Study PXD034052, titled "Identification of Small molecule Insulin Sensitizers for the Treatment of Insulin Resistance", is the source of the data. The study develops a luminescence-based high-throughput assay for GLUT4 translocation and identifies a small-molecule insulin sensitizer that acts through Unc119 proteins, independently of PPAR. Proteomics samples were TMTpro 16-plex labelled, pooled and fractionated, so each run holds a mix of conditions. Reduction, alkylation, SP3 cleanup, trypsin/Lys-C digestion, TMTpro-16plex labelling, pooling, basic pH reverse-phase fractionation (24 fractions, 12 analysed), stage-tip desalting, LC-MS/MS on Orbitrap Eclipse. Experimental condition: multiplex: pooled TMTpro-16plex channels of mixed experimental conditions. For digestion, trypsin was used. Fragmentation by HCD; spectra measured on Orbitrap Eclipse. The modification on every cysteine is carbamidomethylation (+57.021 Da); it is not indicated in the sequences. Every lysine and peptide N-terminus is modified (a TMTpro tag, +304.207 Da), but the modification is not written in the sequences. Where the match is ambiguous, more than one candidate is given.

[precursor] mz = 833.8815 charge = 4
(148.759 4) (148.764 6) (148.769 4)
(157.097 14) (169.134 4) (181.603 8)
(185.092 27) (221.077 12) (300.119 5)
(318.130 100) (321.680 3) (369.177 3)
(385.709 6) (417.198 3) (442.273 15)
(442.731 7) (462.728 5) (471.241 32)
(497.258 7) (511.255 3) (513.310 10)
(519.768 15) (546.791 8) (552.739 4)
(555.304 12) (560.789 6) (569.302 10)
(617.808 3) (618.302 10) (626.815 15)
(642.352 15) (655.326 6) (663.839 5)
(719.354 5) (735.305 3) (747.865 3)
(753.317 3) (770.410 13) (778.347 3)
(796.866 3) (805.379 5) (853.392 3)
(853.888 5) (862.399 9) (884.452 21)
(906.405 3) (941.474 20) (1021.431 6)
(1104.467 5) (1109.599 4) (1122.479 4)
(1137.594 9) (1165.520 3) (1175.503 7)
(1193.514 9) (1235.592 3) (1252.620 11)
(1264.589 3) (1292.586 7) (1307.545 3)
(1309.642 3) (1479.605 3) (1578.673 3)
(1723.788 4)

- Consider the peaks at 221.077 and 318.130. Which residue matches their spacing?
  Taking the difference yields 97.053, in agreement with proline (P), residue mass 97.053.

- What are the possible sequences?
  HAEQNGPVDGQGDNPGSQAAEHGADTAVPSD (confidence 99%)

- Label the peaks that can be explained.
  157.097: int. PS-CO; 185.092: int. PS; 221.077: y2; 300.119: y3-H2O; 318.130: y3; 321.680: b3 2+; 369.177: int. GPVD; 385.709: b4 2+; 417.198: y4; 442.273: b1; 442.731: b5 2+; 462.728: b6-NH3 2+; 471.241: b6 2+; 511.255: b7-NH3 2+; 513.310: b2; 519.768: b7 2+; 560.789: b8-NH3 2+; 569.302: b8 2+; 617.808: b9-H2O 2+; 618.302: b9-NH3 2+; 626.815: b9 2+; 642.352: b3; 655.326: b10 2+; 719.354: b11 2+; 747.865: b12 2+; 770.410: b4; 796.866: b13-NH3 2+; 805.379: b13 2+; 853.392: b23 3+; 853.888: b14-NH3 2+; 862.399: b14 2+; 884.452: b5; 941.474: b6; 1109.599: a8; 1137.594: b8; 1235.592: b9-NH3; 1252.620: b9; 1309.642: b10; 1723.788: b14

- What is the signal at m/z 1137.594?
  That peak, m/z 1137.594, is b8: the first 8 residues (HAEQNGPV), charge 1+.

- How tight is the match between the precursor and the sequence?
  A theoretical m/z of 833.8797 puts the error at +2.1 ppm.

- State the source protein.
  Heat shock 70 kDa protein 4 (Hspa4, Q61316), residues 800 to 830.

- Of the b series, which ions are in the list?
  b1, b2, b3, b4, b5, b6, b7, b8, b9, b10, b11, b12, b13, b14 and b23.